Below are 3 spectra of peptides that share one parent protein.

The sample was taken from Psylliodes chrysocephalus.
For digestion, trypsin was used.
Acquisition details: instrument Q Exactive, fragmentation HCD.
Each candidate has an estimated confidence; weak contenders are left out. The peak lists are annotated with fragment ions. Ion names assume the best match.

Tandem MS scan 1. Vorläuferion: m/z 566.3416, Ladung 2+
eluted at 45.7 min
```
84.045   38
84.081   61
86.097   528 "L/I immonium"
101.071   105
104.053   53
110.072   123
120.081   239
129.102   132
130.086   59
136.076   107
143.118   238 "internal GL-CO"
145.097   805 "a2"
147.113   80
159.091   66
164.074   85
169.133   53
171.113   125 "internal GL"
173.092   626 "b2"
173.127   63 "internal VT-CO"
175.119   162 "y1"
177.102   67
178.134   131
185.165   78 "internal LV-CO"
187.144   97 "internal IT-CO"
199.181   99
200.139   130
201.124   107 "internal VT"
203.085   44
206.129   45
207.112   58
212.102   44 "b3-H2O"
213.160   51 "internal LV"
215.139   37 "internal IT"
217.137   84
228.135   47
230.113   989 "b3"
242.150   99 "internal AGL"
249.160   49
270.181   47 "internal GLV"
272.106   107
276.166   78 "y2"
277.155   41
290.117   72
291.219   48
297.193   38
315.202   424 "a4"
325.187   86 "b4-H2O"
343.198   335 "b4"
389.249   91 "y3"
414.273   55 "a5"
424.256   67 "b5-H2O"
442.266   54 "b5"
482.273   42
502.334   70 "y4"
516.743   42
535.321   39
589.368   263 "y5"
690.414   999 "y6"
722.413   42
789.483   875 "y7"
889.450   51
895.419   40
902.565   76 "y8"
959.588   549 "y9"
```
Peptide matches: {"TAGLVTSLITR": 0.99}

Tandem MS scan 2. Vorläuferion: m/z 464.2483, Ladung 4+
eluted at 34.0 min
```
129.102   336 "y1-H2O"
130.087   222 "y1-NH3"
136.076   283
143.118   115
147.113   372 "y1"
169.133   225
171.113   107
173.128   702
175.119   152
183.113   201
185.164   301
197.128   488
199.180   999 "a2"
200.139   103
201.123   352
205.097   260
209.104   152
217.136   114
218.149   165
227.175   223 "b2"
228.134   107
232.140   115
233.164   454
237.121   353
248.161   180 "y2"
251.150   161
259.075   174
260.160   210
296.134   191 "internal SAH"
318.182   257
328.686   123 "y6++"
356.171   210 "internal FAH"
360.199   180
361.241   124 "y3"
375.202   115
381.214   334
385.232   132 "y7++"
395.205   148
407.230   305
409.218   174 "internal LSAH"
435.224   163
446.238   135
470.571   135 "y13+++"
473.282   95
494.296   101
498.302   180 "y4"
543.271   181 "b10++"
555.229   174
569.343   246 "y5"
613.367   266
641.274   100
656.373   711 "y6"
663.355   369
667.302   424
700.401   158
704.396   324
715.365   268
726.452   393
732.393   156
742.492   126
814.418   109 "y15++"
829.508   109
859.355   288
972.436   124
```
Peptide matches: {"LLFAHTTEGDLSAHITK": 0.99}

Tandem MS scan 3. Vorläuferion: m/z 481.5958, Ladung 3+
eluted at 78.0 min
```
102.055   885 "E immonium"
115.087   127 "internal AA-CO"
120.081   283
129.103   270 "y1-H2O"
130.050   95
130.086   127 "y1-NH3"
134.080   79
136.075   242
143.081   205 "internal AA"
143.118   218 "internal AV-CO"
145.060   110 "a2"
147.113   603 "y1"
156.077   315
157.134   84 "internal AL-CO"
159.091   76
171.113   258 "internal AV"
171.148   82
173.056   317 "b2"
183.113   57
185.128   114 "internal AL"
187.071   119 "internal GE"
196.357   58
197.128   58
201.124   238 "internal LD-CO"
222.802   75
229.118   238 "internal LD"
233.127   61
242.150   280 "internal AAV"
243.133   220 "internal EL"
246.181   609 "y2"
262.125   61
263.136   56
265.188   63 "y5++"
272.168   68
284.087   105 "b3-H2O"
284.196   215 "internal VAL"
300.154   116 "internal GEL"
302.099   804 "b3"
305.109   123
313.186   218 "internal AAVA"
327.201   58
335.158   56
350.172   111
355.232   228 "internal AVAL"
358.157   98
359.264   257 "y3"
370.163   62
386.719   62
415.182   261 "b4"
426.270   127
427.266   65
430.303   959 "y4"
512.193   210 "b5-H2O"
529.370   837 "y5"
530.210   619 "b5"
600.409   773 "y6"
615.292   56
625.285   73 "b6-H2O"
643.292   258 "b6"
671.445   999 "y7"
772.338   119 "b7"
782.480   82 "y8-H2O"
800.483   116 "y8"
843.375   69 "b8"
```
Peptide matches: {"DGELDLEAAVALVK": 0.99}

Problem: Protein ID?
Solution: Enolase-phosphatase E1 (PSYICH_LOCUS10819, A0A9P0GIT0).

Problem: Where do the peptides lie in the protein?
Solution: DGELDLEAAVALVK (66-79), LLFAHTTEGDLSAHITK (142-158), TAGLVTSLITR (202-212).

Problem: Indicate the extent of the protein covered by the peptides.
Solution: The peptides cover 42 of the 762 residues, i.e. 6%.